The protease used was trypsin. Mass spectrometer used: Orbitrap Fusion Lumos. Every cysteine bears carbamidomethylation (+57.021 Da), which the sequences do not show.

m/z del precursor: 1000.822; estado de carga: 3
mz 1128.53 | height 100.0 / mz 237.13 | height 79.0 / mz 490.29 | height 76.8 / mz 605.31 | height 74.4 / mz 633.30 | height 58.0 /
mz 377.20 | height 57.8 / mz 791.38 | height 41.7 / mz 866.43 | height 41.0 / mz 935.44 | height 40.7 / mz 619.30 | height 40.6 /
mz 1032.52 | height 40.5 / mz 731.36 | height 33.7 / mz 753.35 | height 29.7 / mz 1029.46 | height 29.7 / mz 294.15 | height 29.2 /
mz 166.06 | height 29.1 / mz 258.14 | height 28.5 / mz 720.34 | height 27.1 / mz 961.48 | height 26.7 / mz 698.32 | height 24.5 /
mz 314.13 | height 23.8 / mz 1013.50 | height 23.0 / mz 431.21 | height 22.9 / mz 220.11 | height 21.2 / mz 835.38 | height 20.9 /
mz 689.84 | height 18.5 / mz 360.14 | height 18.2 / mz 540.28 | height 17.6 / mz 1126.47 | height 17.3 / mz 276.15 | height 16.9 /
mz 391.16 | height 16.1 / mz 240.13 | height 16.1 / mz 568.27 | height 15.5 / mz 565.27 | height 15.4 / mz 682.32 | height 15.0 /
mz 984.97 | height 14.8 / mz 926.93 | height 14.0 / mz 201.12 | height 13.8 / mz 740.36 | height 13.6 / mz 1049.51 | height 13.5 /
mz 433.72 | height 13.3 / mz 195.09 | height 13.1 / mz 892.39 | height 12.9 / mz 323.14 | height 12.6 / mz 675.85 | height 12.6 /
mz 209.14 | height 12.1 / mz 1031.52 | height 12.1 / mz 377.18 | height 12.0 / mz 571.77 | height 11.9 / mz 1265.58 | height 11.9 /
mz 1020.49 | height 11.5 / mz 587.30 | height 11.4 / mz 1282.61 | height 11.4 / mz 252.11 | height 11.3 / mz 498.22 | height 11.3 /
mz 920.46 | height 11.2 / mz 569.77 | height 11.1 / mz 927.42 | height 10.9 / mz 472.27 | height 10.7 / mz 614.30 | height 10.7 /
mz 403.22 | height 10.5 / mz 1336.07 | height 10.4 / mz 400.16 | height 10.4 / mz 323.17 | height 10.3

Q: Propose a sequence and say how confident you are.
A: VHGHHNAIFDHLTFENVAGIADN[+0.9840]LTEK
P(correct): 0.99

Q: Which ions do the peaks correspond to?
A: {"276.15": "y2", "377.20": "y3", "490.29": "y4", "605.31": "y5", "720.34": "y6", "791.38": "y7", "961.48": "y9", "1032.52": "y10", "237.13": "b2", "294.15": "b3", "431.21": "b4", "568.27": "b5", "682.32": "b6", "753.35": "b7", "377.18": "b7++", "866.43": "b8", "433.72": "b8++", "1013.50": "b9", "1128.53": "b10", "1265.58": "b11", "633.30": "b11++", "689.84": "b12++", "740.36": "b13++", "935.44": "b16++", "984.97": "b17++", "1020.49": "b18++", "258.14": "y2-H2O", "472.27": "y4-H2O", "587.30": "y5-H2O", "731.36": "b13-H2O++", "926.93": "b16-NH3++", "209.14": "a2", "403.22": "a4", "540.28": "a5", "195.09": "internal HG", "252.11": "internal HN", "323.14": "internal HNA", "391.16": "internal FEN", "400.16": "internal FDH"}

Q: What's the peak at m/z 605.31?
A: The peak at m/z 605.31 is y5: the last 5 residues (NLTEK), charge 1+.

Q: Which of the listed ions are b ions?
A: b2, b3, b4, b5, b6, b7, b8, b9, b10, b11, b12, b13, b16, b17 and b18.